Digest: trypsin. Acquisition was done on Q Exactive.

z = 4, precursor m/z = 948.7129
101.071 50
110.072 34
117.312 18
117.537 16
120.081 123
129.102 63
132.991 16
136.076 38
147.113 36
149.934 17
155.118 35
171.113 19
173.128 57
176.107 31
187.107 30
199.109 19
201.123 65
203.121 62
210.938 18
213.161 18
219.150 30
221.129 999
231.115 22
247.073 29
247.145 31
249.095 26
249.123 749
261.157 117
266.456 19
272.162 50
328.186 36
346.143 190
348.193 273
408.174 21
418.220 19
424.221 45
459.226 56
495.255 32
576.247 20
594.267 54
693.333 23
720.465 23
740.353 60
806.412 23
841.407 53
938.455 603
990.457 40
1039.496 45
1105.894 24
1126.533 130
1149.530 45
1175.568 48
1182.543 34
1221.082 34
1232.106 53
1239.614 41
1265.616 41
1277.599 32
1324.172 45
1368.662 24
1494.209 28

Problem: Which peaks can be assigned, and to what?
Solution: 110.072 -> Imm-H; 120.081 -> Imm-F; 129.102 -> y1-H2O; 136.076 -> Imm-Y; 147.113 -> y1; 171.113 -> internal TP-CO; 173.128 -> internal IS-CO; 199.109 -> internal TP; 201.123 -> internal IS; 213.161 -> internal VL; 219.150 -> internal FV-CO; 221.129 -> a2; 231.115 -> b2-H2O; 247.073 -> internal MD; 247.145 -> internal FV; 249.123 -> b2; 261.157 -> y2; 328.186 -> internal DVL; 346.143 -> internal VMD; 348.193 -> b3; 424.221 -> y3; 459.226 -> internal MDVL; 495.255 -> y4; 576.247 -> b5-H2O; 594.267 -> b5; 693.333 -> b6; 740.353 -> y7; 806.412 -> b7; 841.407 -> y8; 938.455 -> y9; 1039.496 -> y10; 1126.533 -> y11; 1149.530 -> b10; 1239.614 -> y12; 1265.616 -> y23++; 1368.662 -> b24-NH3++

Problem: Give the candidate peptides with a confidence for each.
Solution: TFVMDVLIDDLHFETFRGDGMIISTPTGSTAYNK
Match confidence: 99%